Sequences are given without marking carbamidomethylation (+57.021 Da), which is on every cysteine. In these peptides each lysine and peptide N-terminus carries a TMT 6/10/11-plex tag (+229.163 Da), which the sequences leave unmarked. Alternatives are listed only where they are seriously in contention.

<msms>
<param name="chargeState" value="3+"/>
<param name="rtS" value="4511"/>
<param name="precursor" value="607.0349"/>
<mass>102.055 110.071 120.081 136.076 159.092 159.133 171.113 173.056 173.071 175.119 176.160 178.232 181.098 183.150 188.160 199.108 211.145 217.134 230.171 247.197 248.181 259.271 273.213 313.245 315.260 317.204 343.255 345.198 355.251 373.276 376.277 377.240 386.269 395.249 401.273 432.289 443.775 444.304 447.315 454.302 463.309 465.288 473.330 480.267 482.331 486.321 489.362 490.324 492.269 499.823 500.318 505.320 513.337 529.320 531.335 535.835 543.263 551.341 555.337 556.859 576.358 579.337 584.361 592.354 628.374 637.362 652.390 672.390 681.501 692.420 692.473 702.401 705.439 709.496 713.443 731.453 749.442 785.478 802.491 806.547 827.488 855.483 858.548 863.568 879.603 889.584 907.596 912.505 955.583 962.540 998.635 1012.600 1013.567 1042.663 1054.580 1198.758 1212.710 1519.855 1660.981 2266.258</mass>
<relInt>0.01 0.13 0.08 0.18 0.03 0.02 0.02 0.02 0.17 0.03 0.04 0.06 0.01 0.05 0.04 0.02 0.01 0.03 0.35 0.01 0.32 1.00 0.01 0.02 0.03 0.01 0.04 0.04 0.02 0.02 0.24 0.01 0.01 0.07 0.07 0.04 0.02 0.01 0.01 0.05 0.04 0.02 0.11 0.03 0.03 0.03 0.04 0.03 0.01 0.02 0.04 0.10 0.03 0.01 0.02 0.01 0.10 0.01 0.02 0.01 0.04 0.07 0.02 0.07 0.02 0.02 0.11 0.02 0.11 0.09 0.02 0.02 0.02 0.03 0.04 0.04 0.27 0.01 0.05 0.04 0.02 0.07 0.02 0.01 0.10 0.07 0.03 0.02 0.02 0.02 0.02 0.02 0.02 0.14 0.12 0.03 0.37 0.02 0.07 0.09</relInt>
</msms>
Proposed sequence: RIPLPTYPFEK [99%]
Mods: only the fixed ones
Chemical formula: C82[13C]8H141N17[15N]2O20
Calculated monoisotopic mass: 1818.0809 Da
Precursor mass error: +1.1 ppm
Cleavages seen: 8 of 10
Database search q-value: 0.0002
Protein: Polyketide synthase PksR (pksR, O31784)
Location: 2103-2113
Measured neutral mass: 1818.083 Da
Order not shown by the fragments: I2-L4
What each peak is:
376.277: y1 +K
505.320: y2 +E
652.390: y3 +F
749.442: y4 +P
912.505: y5 +Y
386.269: b1 +R
709.496: b4 +IPL
355.251: b4 2+
806.547: b5 +P
907.596: b6 +T
454.302: b6 2+
535.835: b7 2+ +Y
584.361: b8 2+ +P
482.331: b2-NH3
692.473: b4-NH3
889.584: b6-H2O
681.501: a4
879.603: a6
102.055: Imm-E
120.081: Imm-F
136.076: Imm-Y
230.171: tag ion
Likely also present: SYVLYYPIESK (3+), giving y2 463.309, b2 480.267, b3 579.337, y3 592.354, b4 692.420, y4 705.439, y5 802.491, b5 855.483

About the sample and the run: Material from Bacillus subtilis PY79 was analysed. The sample: strain: PY79; material: mature spores; extract: high pH reversed-phase peptide fraction; fraction: 7. The digest was prepared with trypsin. Note that the instrument was Orbitrap Fusion.